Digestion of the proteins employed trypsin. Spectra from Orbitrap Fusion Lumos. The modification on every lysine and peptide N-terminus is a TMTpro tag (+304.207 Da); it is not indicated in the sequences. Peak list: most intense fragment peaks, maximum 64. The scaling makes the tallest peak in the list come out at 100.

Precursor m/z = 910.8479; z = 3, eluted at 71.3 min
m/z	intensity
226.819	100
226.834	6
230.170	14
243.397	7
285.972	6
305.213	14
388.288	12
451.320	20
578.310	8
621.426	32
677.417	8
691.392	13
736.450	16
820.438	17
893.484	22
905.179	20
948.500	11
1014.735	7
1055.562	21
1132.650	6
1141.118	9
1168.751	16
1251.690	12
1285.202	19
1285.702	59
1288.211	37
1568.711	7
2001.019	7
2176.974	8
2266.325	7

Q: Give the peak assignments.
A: y1 +K = 451.320, y3 +GL = 621.426, y4 +D = 736.450, y5 +K = 1168.751, b3 +SGE = 578.310, b4 +I = 691.392, b5 +E = 820.438, b6 +Q = 948.500, b14++ = 1055.562, parent-NH3+++ = 905.179, cleaved tag = 305.213

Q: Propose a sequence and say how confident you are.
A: SGEIEQESAEVVKDGLK (confidence 0.99)

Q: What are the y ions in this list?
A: y1, y3, y4 and y5.

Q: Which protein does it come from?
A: UvrABC system protein B (uvrB, Q6MKS1), residues 729 to 745.

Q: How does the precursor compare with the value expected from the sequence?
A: Calculated m/z 910.8496 implies an error of -1.8 ppm.